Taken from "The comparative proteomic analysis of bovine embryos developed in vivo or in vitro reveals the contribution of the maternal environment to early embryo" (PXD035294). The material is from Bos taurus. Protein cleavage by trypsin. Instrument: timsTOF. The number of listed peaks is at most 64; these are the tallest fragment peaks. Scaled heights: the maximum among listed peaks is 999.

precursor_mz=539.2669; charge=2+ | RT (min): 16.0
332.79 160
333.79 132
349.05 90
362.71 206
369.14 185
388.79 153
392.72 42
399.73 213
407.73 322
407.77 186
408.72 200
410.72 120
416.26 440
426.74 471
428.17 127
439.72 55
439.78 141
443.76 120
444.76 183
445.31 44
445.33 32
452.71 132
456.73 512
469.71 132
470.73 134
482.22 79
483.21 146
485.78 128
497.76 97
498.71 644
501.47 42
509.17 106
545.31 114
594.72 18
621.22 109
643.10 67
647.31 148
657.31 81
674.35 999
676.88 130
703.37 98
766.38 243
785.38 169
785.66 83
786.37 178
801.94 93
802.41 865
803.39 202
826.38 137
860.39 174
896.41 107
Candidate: FQQEELQR
Estimated probability: 0.99
Competing matches: none
Modifications: none | Chemical formula: C46H72N14O16 | Calculated monoisotopic mass: 1076.5251 Da | Backbone bonds with an ion: 4 of 7 | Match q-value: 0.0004 | From protein: ATP-dependent RNA helicase DDX54 (DDX54, A0A3Q1MU57) | Taxon: Bos taurus | Precursor neutral mass: 1076.519 Da | Stretches of unproven order: F1-Q2, L6-R8
Fragment annotation:
y3	416.26
y7-H2O^2	456.73
y4	545.31
y5-NH3	657.31
y5	674.35
y6-NH3	785.38
y6	802.41